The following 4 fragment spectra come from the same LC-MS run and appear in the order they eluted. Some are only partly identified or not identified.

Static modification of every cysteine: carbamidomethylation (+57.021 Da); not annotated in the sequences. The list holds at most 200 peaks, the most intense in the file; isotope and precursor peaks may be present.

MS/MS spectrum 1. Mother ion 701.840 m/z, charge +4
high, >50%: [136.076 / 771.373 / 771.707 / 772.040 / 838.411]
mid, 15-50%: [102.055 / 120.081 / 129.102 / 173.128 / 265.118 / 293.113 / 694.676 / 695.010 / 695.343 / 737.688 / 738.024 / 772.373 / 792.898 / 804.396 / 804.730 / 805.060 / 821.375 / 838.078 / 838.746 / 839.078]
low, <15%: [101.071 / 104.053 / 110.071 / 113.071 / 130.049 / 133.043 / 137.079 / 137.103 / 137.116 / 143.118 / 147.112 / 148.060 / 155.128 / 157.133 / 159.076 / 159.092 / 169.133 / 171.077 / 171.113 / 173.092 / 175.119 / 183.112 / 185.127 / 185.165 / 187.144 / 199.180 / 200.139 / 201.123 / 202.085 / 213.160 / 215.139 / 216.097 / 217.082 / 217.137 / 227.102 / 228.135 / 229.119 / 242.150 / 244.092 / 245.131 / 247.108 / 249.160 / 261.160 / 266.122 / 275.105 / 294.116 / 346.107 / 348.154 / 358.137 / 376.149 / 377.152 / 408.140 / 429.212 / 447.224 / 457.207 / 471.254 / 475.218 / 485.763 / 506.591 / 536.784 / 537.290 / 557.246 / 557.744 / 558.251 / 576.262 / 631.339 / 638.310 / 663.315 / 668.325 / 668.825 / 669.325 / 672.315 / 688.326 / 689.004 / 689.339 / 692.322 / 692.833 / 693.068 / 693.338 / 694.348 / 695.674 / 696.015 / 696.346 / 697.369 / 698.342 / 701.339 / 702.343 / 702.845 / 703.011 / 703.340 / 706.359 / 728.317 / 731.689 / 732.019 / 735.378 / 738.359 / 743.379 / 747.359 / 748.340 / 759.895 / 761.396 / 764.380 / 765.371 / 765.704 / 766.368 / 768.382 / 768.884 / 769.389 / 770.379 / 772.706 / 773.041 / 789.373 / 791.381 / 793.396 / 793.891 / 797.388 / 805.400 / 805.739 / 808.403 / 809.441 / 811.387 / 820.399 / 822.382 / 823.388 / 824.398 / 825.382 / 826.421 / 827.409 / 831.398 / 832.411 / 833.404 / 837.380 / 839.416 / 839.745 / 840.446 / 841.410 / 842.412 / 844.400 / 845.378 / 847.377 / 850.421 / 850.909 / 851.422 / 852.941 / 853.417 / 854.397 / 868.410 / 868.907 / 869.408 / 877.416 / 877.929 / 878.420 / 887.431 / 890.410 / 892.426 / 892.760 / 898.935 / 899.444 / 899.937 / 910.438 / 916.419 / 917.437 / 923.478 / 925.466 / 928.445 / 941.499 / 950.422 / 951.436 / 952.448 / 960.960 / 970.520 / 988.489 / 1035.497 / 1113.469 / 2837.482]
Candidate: EYTVTEPERDGASPSRIYTYQWR
Confidence in the match: 0.99
Peak assignments: 101.071 is imm(Q); 102.055 is a1; 136.076 is imm(Y); 137.079 is imm(Y) isotope; 159.076 is internal AS; 159.092 is imm(W); 173.128 is internal TV-28; 175.119 is y1; 183.112 is internal TV-18; 201.123 is internal TV; 216.097 is internal GAS; 227.102 is internal EP; 244.092 is internal DGA; 245.131 is y3^2+; 265.118 is a2; 266.122 is a2 isotope; 275.105 is b2-18; 293.113 is b2; 294.116 is b2 isotope; 376.149 is b3-18; 377.152 is b3-18 isotope; 475.218 is b4-18; 576.262 is b5-18; 694.676 is y17^3+; 695.010 is y17^3+ isotope; 695.343 is y17^3+ 2nd isotope; 695.674 is y17^3+ 3rd isotope; 737.688 is y18^3+; 738.024 is y18^3+ isotope; 738.359 is y18^3+ 2nd isotope; 764.380 is y12^2+; 771.373 is y19^3+; 771.707 is y19^3+ isotope; 772.040 is y19^3+ 2nd isotope; 772.373 is y19^3+ 3rd isotope; 792.898 is y13^2+; 793.396 is y13^2+ isotope; 793.891 is y13^2+ 2nd isotope; 804.396 is y20^3+; 804.730 is y20^3+ isotope; 805.060 is y20^3+ 2nd isotope; 805.400 is y20^3+ 3rd isotope; 838.078 is y21^3+; 838.411 is y21^3+ isotope; 838.746 is y21^3+ 2nd isotope; 839.078 is y21^3+ 3rd isotope; 841.410 is y14-18^2+; 850.421 is y14^2+; 877.416 is b22^3+; 892.426 is y22^3+; 892.760 is y22^3+ isotope; 916.419 is y6

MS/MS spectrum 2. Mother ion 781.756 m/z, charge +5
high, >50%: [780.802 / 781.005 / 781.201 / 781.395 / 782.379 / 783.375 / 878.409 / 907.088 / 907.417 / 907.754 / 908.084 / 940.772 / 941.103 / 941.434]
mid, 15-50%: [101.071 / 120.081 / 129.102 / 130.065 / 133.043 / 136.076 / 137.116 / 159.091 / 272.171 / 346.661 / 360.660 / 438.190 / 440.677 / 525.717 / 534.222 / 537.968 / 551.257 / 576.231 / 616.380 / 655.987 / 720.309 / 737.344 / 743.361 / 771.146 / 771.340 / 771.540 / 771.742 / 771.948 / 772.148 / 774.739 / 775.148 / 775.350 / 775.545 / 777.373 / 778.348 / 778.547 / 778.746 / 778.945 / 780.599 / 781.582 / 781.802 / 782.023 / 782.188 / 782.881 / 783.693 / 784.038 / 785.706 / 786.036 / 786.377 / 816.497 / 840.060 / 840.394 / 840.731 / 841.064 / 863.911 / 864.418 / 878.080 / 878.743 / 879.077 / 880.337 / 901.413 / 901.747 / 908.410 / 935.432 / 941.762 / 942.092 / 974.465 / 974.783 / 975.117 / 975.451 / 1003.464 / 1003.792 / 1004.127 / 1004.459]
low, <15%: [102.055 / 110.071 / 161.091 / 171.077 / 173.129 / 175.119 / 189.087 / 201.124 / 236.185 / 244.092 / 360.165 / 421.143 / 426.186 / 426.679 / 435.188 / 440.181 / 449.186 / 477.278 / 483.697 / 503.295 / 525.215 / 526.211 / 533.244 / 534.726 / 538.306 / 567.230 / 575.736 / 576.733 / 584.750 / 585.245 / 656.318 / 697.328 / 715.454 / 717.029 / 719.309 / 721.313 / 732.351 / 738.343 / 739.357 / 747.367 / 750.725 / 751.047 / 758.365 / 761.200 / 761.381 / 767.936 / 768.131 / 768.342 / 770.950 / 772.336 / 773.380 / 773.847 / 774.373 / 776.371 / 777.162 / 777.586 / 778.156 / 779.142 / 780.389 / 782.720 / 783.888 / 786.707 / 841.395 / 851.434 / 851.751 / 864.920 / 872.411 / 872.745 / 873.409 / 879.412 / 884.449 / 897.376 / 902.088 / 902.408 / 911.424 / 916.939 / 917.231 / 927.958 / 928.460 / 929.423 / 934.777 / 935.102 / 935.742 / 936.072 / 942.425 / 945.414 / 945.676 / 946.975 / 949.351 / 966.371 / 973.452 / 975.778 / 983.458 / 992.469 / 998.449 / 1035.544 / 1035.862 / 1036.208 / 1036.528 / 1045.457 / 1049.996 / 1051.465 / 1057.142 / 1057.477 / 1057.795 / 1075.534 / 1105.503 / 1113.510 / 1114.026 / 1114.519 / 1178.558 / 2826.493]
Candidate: QDGHLWCSTTSNYEQDQKYSFCTDHTVLVQTR
Confidence in the match: 0.99
Peak assignments: 101.071 is a1; 102.055 is imm(E); 110.071 is imm(H); 120.081 is imm(F); 133.043 is imm(C(cam)); 136.076 is imm(Y); 159.091 is imm(W); 161.091 is internal ST-28; 171.077 is internal ST-18; 173.129 is internal TV-28; 175.119 is y1; 189.087 is internal ST; 201.124 is internal TV; 244.092 is b2; 360.165 is b6-18^2+; 360.660 is b6-17^2+; 421.143 is b4-17; 440.181 is b7-18^2+; 440.677 is b7-17^2+; 449.186 is b7^2+; 477.278 is y8^2+; 483.697 is b8-18^2+; 503.295 is y4; 533.244 is b5-18; 534.222 is b5-17; 551.257 is b5; 584.750 is b10-18^2+; 585.245 is b10-17^2+; 616.380 is y5; 715.454 is y6; 720.309 is b6-17; 721.313 is b6-17 isotope; 737.344 is b6; 738.343 is b6 isotope; 773.380 is y13-18^2+; 778.348 is prec-17^5+; 778.547 is prec-17^5+ isotope; 778.746 is prec-17^5+ 2nd isotope; 778.945 is prec-17^5+ 3rd isotope; 785.706 is y19^3+; 786.036 is y19^3+ isotope; 786.377 is y19^3+ 2nd isotope; 786.707 is y19^3+ 3rd isotope; 816.497 is y7; 840.060 is y20^3+; 840.394 is y20^3+ isotope; 840.731 is y20^3+ 2nd isotope; 841.064 is y20^3+ 3rd isotope; 863.911 is y14^2+; 864.418 is y14^2+ isotope; 864.920 is y14^2+ 2nd isotope; 878.080 is y21^3+; 878.409 is y21^3+ isotope; 878.743 is y21^3+ 2nd isotope; 879.077 is y21^3+ 3rd isotope; 880.337 is b7-17; 897.376 is b7; 907.088 is y22^3+; 907.417 is y22^3+ isotope; 907.754 is y22^3+ 2nd isotope; 908.084 is y22^3+ 3rd isotope; 927.958 is y15^2+; 928.460 is y15^2+ isotope; 940.772 is y23^3+; 941.103 is y23^3+ isotope; 941.434 is y23^3+ 2nd isotope; 941.762 is y23^3+ 3rd isotope; 974.465 is y24^3+; 1003.464 is y25^3+; 1003.792 is y25^3+ isotope; 1004.127 is y25^3+ 2nd isotope; 1004.459 is y25^3+ 3rd isotope

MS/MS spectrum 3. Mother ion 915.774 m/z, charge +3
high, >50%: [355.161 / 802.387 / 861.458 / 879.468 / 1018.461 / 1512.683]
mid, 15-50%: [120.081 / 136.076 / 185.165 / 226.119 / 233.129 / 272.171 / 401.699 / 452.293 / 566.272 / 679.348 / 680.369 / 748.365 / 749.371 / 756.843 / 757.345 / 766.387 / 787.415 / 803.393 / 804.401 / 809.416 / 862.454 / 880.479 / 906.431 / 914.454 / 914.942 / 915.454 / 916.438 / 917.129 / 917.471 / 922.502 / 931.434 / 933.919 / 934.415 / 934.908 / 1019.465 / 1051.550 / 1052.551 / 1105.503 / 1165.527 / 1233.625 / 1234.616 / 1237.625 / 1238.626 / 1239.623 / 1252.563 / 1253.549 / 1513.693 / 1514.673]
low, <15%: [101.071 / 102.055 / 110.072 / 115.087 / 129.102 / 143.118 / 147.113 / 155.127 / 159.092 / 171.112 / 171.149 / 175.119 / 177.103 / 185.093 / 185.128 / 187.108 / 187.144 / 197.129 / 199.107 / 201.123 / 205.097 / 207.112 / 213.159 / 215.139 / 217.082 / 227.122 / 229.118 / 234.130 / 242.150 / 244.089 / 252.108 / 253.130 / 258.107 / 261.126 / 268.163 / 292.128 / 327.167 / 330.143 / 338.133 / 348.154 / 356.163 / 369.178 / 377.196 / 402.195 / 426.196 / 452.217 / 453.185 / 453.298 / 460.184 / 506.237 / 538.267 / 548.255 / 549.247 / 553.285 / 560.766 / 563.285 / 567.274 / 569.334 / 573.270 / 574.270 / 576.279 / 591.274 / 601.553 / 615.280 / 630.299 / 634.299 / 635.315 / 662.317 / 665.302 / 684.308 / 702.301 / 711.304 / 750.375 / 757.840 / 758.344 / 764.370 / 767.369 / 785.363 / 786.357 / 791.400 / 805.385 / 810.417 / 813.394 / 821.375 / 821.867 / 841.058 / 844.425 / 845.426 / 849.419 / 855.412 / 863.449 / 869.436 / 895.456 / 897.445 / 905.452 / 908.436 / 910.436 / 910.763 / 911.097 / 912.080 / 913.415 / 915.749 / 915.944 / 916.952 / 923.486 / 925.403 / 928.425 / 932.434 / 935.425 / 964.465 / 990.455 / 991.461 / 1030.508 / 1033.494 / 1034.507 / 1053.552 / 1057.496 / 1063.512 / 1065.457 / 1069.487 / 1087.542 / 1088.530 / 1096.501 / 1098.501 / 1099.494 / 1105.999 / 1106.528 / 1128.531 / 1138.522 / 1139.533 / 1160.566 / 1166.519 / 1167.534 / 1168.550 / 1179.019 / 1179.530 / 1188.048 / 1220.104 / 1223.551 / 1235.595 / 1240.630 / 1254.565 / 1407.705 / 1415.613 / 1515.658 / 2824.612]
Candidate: NHNSLLSLPQEPYSFSEPAQQ[+0.9840]AMR
Confidence in the match: 0.55
Close rivals: NHNSLLSLPQEPYSFSEPAQ[+0.9840]QAMR (0.45)
Positional isomers that this scan does not fully resolve.
Peak assignments, assuming the first: 101.071 is imm(Q); 102.055 is imm(E); 110.072 is imm(H); 120.081 is imm(F); 136.076 is imm(Y); 175.119 is y1; 201.123 is internal SL; 217.082 is internal SE; 226.119 is internal PQ; 227.122 is internal PQ isotope; 252.108 is b2; 258.107 is internal QE; 330.143 is internal PYS-18; 348.154 is internal PYS; 355.161 is internal PQE; 356.163 is internal PQE isotope; 377.196 is y3; 401.699 is y7^2+; 426.196 is internal EPAQ; 452.217 is internal PQEP; 453.185 is b4; 460.184 is internal QQ[+0.9840]AM; 506.237 is y4; 548.255 is b5-18; 549.247 is b5-17; 566.272 is b5; 567.274 is b5 isotope; 615.280 is internal PQEPY; 634.299 is y5; 662.317 is b6-17; 679.348 is b6; 748.365 is b7-18; 749.371 is b7-18 isotope; 750.375 is b7-18 2nd isotope; 756.843 is y13^2+; 757.345 is y13^2+ isotope; 757.840 is y13^2+ 2nd isotope; 758.344 is y13^2+ 3rd isotope; 766.387 is b7; 785.363 is y7-17; 802.387 is y7; 803.393 is y7 isotope; 804.401 is y7 2nd isotope; 821.375 is y14^2+; 855.412 is b15-18^2+; 861.458 is b8-18; 862.454 is b8-18 isotope; 879.468 is b8; 880.479 is b8 isotope; 913.415 is y8-18; 925.403 is y16-17^2+; 931.434 is y8; 932.434 is y8 isotope; 933.919 is y16^2+; 934.415 is y16^2+ isotope; 990.455 is y17^2+; 1018.461 is y9; 1019.465 is y9 isotope; 1087.542 is b10-17; 1165.527 is y10; 1233.625 is b11; 1252.563 is y11; 1415.613 is y12; 1512.683 is y13; 1513.693 is y13 isotope

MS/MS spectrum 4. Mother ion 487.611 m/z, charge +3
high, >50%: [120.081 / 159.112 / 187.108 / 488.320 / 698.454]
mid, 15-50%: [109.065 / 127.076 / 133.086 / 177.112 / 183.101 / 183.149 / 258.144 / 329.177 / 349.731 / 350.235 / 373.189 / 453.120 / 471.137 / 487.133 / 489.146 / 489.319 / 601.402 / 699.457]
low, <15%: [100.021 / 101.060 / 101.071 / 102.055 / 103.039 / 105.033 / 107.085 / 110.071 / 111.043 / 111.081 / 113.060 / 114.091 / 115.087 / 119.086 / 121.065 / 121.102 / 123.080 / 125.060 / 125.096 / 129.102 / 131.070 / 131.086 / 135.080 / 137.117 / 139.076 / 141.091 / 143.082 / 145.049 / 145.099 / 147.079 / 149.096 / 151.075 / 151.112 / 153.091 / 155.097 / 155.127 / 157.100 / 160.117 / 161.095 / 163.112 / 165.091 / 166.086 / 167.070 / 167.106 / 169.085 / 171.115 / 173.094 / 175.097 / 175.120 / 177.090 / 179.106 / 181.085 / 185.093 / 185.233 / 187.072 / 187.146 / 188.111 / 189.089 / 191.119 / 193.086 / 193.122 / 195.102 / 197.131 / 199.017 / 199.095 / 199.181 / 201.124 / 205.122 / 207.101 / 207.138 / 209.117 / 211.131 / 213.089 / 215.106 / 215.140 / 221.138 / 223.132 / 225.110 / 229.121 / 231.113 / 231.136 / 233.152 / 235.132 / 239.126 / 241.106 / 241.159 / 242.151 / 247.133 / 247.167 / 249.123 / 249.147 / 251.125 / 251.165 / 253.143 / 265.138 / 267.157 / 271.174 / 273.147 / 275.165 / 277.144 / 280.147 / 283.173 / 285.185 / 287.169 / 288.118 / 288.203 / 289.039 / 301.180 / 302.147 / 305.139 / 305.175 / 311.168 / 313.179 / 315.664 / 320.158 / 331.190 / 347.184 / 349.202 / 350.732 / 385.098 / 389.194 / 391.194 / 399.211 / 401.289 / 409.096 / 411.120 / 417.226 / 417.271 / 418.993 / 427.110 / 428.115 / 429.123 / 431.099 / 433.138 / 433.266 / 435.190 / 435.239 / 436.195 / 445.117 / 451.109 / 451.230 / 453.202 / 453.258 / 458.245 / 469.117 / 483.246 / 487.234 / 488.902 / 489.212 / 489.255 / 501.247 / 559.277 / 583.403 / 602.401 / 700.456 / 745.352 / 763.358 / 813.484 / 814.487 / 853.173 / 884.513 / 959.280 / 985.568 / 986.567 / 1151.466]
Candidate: SVAAFTADPLSLLR
Confidence in the match: 0.99
Peak assignments: 115.087 is internal AA-28; 120.081 is imm(F); 143.082 is internal AA; 159.112 is a2; 160.117 is a2 isotope; 173.094 is internal TA; 175.120 is y1; 185.093 is internal DP-28; 187.072 is internal AD; 187.108 is b2; 188.111 is b2 isotope; 201.124 is internal LS; 213.089 is internal DP; 231.113 is internal FT-18; 242.151 is internal VAA; 249.123 is internal FT; 258.144 is b3; 271.174 is y2-17; 288.118 is internal TAD; 288.203 is y2; 302.147 is internal AFT-18; 311.168 is b4-18; 320.158 is internal AFT; 329.177 is b4; 349.731 is y6^2+; 350.235 is y6^2+ isotope; 391.194 is internal AAFT; 401.289 is y3; 435.190 is internal FTAD; 436.195 is internal FTAD isotope; 458.245 is b5-18; 559.277 is b6-18; 583.403 is y5-18; 601.402 is y5; 602.401 is y5 isotope; 698.454 is y6; 699.457 is y6 isotope; 700.456 is y6 2nd isotope; 745.352 is b8-18; 763.358 is b8; 813.484 is y7; 814.487 is y7 isotope; 884.513 is y8; 985.568 is y9; 986.567 is y9 isotope

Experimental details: The sample analysed here came from Homo sapiens. Conditions of this sample: material: breast tumour tissue (FFPE) spiked with super-SILAC mix. The protease used was trypsin. Tandem mass spectra were obtained by HCD.